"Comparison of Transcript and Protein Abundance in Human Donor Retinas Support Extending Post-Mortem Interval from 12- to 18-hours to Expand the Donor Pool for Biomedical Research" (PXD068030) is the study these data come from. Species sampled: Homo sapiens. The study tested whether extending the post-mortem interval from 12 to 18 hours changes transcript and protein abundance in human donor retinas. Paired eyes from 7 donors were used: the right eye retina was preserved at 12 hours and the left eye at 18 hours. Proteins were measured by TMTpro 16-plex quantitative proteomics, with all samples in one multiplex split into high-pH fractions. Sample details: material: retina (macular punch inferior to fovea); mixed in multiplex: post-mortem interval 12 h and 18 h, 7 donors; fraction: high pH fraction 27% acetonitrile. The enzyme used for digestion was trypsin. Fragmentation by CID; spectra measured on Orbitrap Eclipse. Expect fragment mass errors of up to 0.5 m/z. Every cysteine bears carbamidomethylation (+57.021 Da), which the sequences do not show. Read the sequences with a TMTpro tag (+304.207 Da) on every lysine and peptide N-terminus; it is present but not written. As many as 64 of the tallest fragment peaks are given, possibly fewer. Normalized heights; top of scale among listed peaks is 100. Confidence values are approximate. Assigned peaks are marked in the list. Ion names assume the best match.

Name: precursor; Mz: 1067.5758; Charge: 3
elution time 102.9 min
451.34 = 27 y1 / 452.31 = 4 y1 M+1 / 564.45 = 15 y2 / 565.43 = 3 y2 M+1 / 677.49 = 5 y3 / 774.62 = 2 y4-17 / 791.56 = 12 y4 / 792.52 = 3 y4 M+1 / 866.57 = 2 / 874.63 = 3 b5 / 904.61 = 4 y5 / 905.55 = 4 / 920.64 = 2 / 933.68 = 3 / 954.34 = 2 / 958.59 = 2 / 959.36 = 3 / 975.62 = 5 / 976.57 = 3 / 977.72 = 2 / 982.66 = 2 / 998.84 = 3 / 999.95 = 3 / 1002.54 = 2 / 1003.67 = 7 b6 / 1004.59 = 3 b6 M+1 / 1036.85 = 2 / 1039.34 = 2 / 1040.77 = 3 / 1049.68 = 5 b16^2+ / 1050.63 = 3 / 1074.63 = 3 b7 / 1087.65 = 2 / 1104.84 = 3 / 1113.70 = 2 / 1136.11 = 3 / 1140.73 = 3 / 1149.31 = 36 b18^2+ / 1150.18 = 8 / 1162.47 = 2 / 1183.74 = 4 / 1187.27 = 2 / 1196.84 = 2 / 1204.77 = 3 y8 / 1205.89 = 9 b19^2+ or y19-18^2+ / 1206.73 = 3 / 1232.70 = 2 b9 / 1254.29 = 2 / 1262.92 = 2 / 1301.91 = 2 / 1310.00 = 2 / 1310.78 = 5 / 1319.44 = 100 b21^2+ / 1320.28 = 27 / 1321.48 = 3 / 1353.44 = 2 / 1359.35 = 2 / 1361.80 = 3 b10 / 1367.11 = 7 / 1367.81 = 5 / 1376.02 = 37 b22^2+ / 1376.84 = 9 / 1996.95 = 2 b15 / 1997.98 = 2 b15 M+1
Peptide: IIQNTEAGTEDYEDLTQALNLIK 99%
Modifications: only the fixed ones
Formula: C128[13C]14H232N30[15N]4O48
Calculated mass: 3199.7109 Da
Matched intensity: 66%
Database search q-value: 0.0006
Organism: Homo sapiens
Neutral mass: 3199.706 Da